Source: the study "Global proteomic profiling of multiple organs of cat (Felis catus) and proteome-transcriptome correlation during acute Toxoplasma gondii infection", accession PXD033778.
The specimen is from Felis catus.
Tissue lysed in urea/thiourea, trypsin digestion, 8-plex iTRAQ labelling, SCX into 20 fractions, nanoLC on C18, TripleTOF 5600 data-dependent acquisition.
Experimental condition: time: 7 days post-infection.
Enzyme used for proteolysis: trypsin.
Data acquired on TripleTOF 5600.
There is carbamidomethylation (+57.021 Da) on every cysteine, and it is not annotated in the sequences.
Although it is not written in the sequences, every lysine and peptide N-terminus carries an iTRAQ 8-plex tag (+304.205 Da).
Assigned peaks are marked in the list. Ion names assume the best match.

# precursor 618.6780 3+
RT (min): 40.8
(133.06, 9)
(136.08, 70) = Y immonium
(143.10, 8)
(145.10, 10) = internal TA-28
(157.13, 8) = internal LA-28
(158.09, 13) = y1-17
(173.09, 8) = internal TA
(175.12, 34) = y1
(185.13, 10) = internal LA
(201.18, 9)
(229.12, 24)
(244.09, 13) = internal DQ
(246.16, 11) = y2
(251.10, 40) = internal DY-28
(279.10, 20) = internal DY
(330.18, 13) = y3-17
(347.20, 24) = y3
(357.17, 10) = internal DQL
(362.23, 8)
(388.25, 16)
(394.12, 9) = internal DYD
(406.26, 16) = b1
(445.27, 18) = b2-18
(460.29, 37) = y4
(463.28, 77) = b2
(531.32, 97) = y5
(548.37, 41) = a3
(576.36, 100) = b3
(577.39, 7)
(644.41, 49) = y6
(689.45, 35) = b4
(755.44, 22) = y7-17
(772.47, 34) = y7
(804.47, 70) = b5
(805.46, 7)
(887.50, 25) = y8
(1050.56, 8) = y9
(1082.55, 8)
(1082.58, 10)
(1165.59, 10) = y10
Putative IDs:
1. TGLIDYDQLALTAR	high
Calculated monoisotopic mass: 1853.0201 Da